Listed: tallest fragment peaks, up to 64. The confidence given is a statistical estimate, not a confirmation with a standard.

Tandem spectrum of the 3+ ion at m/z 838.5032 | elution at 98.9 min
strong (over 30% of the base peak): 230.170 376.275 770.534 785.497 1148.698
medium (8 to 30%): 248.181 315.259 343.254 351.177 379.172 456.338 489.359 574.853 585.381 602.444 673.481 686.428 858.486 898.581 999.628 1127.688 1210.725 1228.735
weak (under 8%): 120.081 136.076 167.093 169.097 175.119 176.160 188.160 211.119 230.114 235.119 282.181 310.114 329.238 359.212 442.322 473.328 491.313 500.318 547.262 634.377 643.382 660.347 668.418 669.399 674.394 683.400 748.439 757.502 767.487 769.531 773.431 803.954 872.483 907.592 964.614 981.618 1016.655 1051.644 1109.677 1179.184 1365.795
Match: [+229.1629]-LLETVLTQTHPSGHPALLK[+229.1629]
Confidence in the match: high
Formula: C109[13C]8H195N27[15N]2O31; Precursor mass error: +3.8 ppm; Share of listed intensity explained: 83%; Bond coverage: 18 of 18; Species: Drosophila melanogaster; Order taken from the database: none
Assignments: 376.275: y1, 489.359: y2, 602.444: y3, 673.481: y4, 770.534: y5, 907.592: y6, 964.614: y7, 1051.644: y8, 1148.698: y9, 574.853: y9++, 643.382: y10++, 343.254: b1, 456.338: b2, 585.381: b3, 686.428: b4, 785.497: b5, 898.581: b6, 999.628: b7, 1127.688: b8, 1228.735: b9, 1365.795: b10, 683.400: b10++, 803.954: b13++, 872.483: b14++, 634.377: y10-H2O++, 668.418: b4-H2O, 767.487: b5-H2O, 981.618: b7-H2O, 1109.677: b8-H2O, 1210.725: b9-H2O, 674.394: b10-H2O++, 315.259: a1, 757.502: a5, 169.097: internal-PA, 230.114: internal-TQ, 235.119: internal-HP, 282.181: internal-PAL, 379.172: internal-HPSG, 547.262: internal-PSGHPA, 230.170: intact tag

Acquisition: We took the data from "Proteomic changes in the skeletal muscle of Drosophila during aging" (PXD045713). Sample from Drosophila melanogaster. Conditions of this sample: run type: fraction series; strain: w1118; material: thorax (skeletal muscle), male; mixed conditions: age 1 week and 8 weeks; fraction: 13. The enzyme used for digestion was trypsin. MS2 spectra: HCD, acquired on Orbitrap Fusion.